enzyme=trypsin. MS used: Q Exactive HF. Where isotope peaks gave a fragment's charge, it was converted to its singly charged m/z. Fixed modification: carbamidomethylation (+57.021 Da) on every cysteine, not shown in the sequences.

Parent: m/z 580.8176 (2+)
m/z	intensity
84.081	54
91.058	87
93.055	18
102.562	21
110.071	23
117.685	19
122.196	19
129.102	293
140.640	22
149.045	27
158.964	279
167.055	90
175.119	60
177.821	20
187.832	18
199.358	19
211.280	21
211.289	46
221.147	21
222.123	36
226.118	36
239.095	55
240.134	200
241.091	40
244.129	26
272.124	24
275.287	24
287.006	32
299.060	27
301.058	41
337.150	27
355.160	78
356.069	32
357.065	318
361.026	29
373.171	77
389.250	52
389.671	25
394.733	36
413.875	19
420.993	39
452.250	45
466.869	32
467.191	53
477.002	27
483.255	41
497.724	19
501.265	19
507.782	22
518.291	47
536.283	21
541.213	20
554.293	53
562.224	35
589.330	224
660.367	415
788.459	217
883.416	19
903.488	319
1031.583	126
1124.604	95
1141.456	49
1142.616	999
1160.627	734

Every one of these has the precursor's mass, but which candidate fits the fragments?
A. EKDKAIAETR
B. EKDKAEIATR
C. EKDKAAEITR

Result: C, EKDKAAEITR.

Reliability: very high, 99%
Assigned peaks:
175.12 → y1
389.25 → y3
518.29 → y4
589.33 → y5
660.37 → y6
788.46 → y7
394.73 → y7++
903.49 → y8
452.25 → y8++
1031.58 → y9
373.17 → b3
501.27 → b4
507.78 → y9-NH3++
240.13 → b2-H2O
355.16 → b3-H2O
483.26 → b4-H2O
554.29 → b5-H2O
1160.63 → prec
272.12 → internal-AAE
84.08 → K-NH3 immonium